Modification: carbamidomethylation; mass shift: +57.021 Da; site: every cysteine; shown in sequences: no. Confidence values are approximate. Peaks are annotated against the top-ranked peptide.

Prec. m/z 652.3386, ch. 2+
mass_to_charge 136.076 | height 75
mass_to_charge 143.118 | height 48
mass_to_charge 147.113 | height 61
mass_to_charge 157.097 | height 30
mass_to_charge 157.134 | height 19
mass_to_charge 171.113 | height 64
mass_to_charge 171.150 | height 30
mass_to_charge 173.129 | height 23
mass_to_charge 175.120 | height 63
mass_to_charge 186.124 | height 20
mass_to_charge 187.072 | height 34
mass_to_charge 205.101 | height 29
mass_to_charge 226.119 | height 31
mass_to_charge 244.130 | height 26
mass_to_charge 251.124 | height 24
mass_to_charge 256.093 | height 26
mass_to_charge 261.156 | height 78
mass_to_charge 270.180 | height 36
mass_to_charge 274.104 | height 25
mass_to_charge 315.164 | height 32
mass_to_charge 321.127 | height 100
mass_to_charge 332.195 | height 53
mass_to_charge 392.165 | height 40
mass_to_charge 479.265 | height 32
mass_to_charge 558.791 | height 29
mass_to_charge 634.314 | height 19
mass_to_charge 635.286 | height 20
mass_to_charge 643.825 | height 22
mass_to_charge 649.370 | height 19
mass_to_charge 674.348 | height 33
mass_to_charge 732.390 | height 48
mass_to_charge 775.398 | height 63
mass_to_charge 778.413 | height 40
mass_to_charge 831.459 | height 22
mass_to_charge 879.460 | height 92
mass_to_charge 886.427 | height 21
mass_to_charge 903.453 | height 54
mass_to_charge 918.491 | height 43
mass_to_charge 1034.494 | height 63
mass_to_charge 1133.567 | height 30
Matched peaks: 143.118 = a2, 171.113 = b2, 175.120 = y1, 270.180 = b3, 643.825 = p-NH3++, 674.348 = y6, 775.398 = y7, 886.427 = y8-NH3, 903.453 = y8, 1034.494 = y9, 1133.567 = y10
Leading candidate: AVVMQTGELAER (0.99)
Formula: C54H94N16O19S
Error: +1.9 ppm
Share of listed intensity explained: 31%
Backbone bonds with an ion: 6 of 11
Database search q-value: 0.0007
Measured neutral mass: 1302.663 Da

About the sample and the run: The biological source of the sample is Bombyx mori. Experimental condition: material: whole animal; time: pupa, day 3 post-pupation; stage: pupa. The peptides result from digestion with trypsin. For these measurements the instrument was Orbitrap Exploris 480 and fragmentation was done by HCD.